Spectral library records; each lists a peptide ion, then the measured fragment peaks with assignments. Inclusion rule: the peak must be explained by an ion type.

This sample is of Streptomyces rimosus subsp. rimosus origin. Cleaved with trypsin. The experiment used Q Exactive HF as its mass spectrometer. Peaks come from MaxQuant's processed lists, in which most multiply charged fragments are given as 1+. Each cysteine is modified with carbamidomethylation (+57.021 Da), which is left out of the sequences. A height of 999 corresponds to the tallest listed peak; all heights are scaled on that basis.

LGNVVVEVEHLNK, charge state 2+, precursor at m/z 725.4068
110.072:108 [imm. H]
129.103:87 [y1-H2O]
143.118:56 [a2]
147.113:67 [y1]
171.113:148 [b2]
171.149:78 [int. VV-CO]
172.072:94 [int. GN]
186.124:190 [int. NV-CO]
199.144:95 [int. VV]
214.119:116 [int. NV]
243.148:52 [y2-H2O]
251.152:56 [int. HL]
261.156:139 [y2]
271.141:208 [int. GNV]
285.156:934 [b3]
356.230:575 [y3-H2O]
370.209:129 [y6 2+]
374.240:84 [y3]
384.226:384 [b4]
455.298:104 [a5]
466.267:112 [b5-NH3]
483.294:111 [b5]
493.286:53 [y4-H2O]
495.217:66 [int. EVEH]
511.301:261 [y4]
640.344:168 [y5]
739.412:193 [y6]
850.446:68 [y7-H2O]
868.454:407 [y7]
950.502:56 [y8-NH3]
967.522:999 [y8]
1049.571:54 [y9-NH3]
1066.591:888 [y9]
1076.576:59 [b10]
1165.661:103 [y10]
Estimated confidence: very high, 99%